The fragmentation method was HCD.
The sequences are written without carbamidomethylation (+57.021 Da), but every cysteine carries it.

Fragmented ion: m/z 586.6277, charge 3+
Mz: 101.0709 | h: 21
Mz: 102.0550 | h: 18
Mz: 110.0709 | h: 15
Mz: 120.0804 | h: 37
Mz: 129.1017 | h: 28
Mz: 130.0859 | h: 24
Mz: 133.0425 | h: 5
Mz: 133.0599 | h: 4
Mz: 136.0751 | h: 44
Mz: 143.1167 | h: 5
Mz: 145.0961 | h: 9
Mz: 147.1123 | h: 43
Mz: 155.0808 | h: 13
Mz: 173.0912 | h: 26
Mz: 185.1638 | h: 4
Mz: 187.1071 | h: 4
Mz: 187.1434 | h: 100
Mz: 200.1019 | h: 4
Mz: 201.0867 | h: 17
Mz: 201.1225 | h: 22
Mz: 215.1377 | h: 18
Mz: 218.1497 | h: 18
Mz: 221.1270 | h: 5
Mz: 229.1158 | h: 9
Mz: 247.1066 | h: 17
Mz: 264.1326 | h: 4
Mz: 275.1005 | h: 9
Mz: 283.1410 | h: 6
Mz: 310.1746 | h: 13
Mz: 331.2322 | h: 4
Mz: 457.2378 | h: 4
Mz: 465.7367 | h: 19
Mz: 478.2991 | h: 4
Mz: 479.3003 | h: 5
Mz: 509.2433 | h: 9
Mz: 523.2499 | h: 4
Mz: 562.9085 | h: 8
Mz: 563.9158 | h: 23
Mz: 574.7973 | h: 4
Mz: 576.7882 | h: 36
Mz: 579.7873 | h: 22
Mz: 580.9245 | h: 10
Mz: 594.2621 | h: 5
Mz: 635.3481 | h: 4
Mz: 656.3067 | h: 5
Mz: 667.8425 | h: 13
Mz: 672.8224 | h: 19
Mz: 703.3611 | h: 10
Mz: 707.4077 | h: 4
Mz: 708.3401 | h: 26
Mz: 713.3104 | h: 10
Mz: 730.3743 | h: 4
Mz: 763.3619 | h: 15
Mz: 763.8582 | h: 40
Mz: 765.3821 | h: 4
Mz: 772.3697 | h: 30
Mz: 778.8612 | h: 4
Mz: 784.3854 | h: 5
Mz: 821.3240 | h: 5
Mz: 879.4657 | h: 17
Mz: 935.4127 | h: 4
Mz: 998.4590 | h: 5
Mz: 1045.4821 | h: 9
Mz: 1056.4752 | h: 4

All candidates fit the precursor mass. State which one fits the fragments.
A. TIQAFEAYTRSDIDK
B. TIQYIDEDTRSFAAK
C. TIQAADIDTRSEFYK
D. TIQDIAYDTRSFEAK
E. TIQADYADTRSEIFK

Candidate C. Count the b and y ions that match: 5 for A, 6 for B, 11 for C, 5 for D and 6 for E.

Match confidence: 0.99
Peak identities: 187.1434 [a2]; 136.0751 [Y immonium]; 147.1123 [y1]; 763.8582 [y13-NH3++]; 120.0804 [F immonium]; 772.3697 [y13++]; 129.1017 [y1-H2O]; 708.3401 [y12++]; 130.0859 [y1-NH3]; 201.1225 [int DI-CO]; 579.7873 [y9++]; 101.0709 [Q immonium]; 465.7367 [y7++]; 672.8224 [y11++]; 102.0550 [E immonium]; 215.1377 [b2]; 763.3619 [y13-H2O++]; 310.1746 [y2]; 229.1158 [int DI]; 1045.4821 [y8]; 523.2499 [y8++]; 200.1019 [int QA]; 457.2378 [y3]